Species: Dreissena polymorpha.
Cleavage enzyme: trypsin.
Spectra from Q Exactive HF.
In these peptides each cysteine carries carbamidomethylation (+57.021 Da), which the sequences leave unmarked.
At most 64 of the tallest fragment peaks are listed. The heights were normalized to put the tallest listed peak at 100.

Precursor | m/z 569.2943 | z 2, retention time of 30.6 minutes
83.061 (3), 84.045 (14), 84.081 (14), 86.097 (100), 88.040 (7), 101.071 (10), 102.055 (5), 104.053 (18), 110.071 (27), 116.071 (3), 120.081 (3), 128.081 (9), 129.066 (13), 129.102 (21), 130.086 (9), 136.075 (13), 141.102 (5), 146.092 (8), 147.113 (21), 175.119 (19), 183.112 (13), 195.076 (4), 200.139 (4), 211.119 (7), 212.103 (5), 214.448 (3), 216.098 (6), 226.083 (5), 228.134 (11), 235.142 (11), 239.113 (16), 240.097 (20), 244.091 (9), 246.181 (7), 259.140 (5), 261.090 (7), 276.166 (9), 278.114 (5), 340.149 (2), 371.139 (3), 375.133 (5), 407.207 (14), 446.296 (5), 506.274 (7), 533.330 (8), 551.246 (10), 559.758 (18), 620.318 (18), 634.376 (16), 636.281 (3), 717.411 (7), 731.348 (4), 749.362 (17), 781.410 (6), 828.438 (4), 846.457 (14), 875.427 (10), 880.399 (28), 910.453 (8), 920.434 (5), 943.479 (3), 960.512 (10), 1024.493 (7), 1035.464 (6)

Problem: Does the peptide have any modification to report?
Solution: Yes, report oxidation on M4.

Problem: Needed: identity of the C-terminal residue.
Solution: Residue: lysine (K).

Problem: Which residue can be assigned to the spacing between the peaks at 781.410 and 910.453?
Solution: Difference 129.043, in line with glutamate (E) (residue mass 129.043).

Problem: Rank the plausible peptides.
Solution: INEM[Oxidation]TSSLVK [confident, 99%]

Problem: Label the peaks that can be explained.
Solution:
84.05: Imm-E-H2O
84.08: Imm-K-NH3
86.10: Imm-L/I
102.06: Imm-E
104.05: Imm-M
129.10: y1-H2O
130.09: y1-NH3
147.11: y1
200.14: a2
228.13: b2
246.18: y2
340.15: b3-NH3
446.30: y4
533.33: y5
634.38: y6
717.41: y7-CH4SO
781.41: y7
846.46: y8-CH4SO
910.45: y8
1024.49: y9

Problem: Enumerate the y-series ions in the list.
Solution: y1, y2, y4, y5, y6, y7, y8 and y9.

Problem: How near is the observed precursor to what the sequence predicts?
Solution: Since the calculated m/z is 569.2946, the error works out to -0.6 ppm.

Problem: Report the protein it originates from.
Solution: Apple domain-containing protein (DPMN_077592, A0A9D3YQX1), residues 29 to 38 (other genes whose proteins hold it: 1).